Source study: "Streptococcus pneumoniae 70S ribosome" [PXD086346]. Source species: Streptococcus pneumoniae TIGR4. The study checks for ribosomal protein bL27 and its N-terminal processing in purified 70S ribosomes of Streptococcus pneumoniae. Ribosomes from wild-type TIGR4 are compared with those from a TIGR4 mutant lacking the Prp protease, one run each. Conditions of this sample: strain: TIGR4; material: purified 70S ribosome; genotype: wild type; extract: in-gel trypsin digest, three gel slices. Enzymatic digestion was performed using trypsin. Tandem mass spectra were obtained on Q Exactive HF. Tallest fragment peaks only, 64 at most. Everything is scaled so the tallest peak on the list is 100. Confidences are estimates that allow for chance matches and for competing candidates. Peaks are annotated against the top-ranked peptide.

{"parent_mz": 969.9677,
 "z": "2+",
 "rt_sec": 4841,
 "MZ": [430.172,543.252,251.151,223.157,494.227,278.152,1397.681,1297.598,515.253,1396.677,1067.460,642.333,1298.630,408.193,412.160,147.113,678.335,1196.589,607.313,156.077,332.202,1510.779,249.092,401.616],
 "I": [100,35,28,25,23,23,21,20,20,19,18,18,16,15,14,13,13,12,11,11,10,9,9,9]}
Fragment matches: [(147.113, "y1"), (278.152, "y2"), (494.227, "y4"), (607.313, "y5"), (1297.598, "y11"), (1396.677, "y12"), (430.172, "b3"), (543.252, "b4"), (642.333, "b5"), (412.160, "b3-H2O"), (223.157, "internal-HL-CO"), (251.151, "internal-HL"), (1397.681, "y12 isotope")]
ID: YEHLVTEFNQALSEMK, probability 90%
Mods: none; Calculated monoisotopic mass: 1937.9193 Da; Mass error: +0.8 ppm; Share of listed intensity explained: 71%; Species: Streptococcus pneumoniae; Residues the ladder does not order: Y1-H3, T6-A11, S13-E14